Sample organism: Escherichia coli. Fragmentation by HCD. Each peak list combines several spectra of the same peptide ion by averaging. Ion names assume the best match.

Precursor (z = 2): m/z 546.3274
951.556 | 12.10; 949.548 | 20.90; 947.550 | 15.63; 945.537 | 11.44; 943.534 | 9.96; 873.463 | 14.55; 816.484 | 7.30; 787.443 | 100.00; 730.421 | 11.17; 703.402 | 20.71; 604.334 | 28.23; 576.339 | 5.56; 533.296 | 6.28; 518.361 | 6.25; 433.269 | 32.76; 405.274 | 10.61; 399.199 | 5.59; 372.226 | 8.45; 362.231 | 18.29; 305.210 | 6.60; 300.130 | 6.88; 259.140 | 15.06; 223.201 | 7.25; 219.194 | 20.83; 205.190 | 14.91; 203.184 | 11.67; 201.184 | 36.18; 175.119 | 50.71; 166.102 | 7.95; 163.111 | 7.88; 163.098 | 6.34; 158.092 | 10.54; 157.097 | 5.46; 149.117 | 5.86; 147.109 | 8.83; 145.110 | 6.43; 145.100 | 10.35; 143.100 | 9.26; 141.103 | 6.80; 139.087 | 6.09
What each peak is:
* 158.09 = y1-17
* 175.12 = y1
* 259.14 = y2-17
* 305.21 = cleaved tag
* 362.23 = b1
* 372.23 = y3-17
* 533.30 = b4
* 576.34 = a5
* 604.33 = b5
* 703.40 = b6
* 730.42 = y8
* 816.48 = b7
Proposed peptide: (itraq8)-GGGGAVLTR (0.99)
Modifications: an iTRAQ 8-plex tag on the N-terminus | Backbone bonds with an ion: 6 of 8 | From protein: DNA-binding transcriptional dual regulator ModE (modE, P0A9G8) | Location: 72-80 | Order taken from the database: none